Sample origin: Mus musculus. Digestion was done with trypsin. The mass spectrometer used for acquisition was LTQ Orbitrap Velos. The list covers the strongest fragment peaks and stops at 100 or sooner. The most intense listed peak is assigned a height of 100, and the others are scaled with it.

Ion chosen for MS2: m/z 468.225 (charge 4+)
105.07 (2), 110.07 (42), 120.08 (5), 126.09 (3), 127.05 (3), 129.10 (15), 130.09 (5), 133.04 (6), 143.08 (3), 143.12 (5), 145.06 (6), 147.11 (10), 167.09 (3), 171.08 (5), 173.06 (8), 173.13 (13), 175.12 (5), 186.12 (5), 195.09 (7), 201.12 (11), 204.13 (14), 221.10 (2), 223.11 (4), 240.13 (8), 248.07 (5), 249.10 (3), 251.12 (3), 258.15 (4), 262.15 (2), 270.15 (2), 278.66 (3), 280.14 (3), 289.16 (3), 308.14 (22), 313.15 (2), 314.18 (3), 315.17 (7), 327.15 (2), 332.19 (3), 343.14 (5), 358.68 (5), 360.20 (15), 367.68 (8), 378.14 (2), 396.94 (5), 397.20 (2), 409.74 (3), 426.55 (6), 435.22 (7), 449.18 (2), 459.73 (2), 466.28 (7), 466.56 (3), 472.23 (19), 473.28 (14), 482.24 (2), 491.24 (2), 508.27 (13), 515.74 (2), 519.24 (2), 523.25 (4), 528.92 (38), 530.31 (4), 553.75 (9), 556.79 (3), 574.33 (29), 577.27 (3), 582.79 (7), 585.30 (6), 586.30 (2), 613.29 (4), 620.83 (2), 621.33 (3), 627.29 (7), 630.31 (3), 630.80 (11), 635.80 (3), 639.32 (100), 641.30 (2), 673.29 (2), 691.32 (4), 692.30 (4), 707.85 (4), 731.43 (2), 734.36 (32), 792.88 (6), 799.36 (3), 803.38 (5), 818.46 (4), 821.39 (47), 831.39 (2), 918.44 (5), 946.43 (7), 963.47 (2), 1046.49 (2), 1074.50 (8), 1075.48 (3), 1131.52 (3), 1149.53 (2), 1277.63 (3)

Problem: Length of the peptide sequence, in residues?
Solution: The peptide is 18 residues long.

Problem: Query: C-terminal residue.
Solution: Lysine, symbol K.

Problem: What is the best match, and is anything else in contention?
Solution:
1) DGLP(ox)GHP(ox)GQRGETGFQGK - 0.85

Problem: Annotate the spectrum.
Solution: 110.07 (immonium H), 120.08 (immonium F), 129.10 (y1-H2O), 130.09 (y1-NH3), 145.06 (a2), 147.11 (y1), 173.06 (b2), 186.12 (y2-H2O), 204.13 (y2), 240.13 (y4^2), 258.15 (a3), 308.14 (int P(ox)GH), 314.18 (y3-H2O), 315.17 (y3-NH3), 332.19 (y3), 396.94 (y15^4), 397.20 (y15^4 M+1), 426.55 (y12^3), 472.23 (y13^3), 491.24 (y14^3), 515.74 (b10-NH3^2), 528.92 (y15^3), 582.79 (y11^2), 630.31 (y12-H2O^2), 630.80 (y12-NH3^2), 639.32 (y12^2), 641.30 (int P(ox)GQRGE), 707.85 (y13^2), 792.88 (y15^2), 1277.63 (y12)